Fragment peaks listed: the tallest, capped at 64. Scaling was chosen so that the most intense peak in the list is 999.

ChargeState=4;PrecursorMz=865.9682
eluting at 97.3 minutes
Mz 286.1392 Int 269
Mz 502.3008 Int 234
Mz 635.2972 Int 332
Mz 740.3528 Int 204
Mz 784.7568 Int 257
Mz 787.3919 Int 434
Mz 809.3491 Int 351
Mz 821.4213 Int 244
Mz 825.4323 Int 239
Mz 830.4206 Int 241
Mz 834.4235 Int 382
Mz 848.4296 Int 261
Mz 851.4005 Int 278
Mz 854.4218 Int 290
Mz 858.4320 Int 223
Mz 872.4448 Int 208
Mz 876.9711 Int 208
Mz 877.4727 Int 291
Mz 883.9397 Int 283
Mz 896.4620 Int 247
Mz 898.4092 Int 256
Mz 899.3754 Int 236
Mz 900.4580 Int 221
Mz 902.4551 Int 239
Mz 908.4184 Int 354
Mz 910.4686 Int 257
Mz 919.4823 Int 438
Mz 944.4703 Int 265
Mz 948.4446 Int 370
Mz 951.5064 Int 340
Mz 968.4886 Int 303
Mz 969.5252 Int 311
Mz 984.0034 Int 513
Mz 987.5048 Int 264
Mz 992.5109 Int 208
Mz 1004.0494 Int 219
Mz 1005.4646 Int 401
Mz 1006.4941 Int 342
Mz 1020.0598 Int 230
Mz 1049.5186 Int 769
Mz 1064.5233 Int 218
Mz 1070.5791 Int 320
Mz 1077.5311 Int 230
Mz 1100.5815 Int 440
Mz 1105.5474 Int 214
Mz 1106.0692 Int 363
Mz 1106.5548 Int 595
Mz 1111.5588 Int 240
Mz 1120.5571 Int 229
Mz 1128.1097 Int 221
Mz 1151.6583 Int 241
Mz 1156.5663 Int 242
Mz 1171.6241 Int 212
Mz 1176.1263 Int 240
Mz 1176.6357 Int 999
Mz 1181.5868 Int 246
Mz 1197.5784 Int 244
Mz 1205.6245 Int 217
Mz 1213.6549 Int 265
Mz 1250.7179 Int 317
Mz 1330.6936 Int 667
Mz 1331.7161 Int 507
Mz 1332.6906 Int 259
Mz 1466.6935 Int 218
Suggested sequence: LKLPILSEEQVIMEAVAEHPIVIVC[+71.0371]GETGSGK
Posterior probability: 0.40
Other possibilities: none of these - 0.60
Marked peaks: y7 at 635.2972; y8 at 809.3491; y9 at 908.4184; y11 at 1120.5571; y13 at 1330.6936; y16++ at 834.4235; y18++ at 919.4823; y19++ at 984.0034; y20++ at 1049.5186; y21++ at 1106.0692; b10 at 1151.6583; b11 at 1250.7179; y16-H2O++ at 825.4323; y18-H2O++ at 910.4686

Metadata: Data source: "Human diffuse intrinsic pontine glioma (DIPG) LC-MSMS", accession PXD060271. Sample: Homo sapiens. Enzyme: trypsin. The instrument in this experiment was Q Exactive HF; ions were fragmented by HCD.